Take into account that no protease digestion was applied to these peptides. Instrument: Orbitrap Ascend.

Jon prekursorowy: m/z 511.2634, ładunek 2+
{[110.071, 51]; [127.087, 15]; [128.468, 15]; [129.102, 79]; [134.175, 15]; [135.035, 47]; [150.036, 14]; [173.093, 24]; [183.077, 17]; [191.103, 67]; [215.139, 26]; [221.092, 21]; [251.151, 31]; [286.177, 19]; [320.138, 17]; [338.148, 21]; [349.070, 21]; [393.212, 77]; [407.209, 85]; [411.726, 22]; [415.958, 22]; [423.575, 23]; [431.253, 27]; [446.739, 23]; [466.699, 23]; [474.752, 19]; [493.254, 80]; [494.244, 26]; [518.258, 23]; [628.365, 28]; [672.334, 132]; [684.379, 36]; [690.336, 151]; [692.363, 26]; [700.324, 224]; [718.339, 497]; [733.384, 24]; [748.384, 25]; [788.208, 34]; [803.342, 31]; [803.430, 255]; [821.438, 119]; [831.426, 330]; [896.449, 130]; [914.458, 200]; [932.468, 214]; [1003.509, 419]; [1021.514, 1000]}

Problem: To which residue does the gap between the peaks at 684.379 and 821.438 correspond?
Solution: For a gap of 137.059, the match is histidine (H), with residue mass 137.059.

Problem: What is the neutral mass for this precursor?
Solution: 1020.512 Da. Working: subtract the proton mass 1.00728 from the m/z, then multiply by 2.

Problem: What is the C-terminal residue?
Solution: A, alanine.

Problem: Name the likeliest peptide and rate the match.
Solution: EAHRSHLTA
P(correct): 0.99

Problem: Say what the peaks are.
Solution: 110.071: immonium H; 173.093: a2; 183.077: b2-H2O; 191.103: y2; 215.139: LT internal; 251.151: HL internal; 286.177: y3-H2O; 320.138: b3-H2O; 338.148: b3; 407.209: b7-H2O++; 446.739: y8++; 494.244: b4; 518.258: HRSH internal; 684.379: y6; 700.324: b6-H2O; 718.339: b6; 803.430: y7-H2O; 821.438: y7; 831.426: b7; 914.458: b8-H2O; 932.468: b8; 1021.514: p

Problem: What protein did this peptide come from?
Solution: Protein TANC1 (TANC1, Q9C0D5), residues 1841 to 1849.

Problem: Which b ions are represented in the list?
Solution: b3, b4, b6, b7 and b8.

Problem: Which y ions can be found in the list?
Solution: y2, y6, y7 and y8.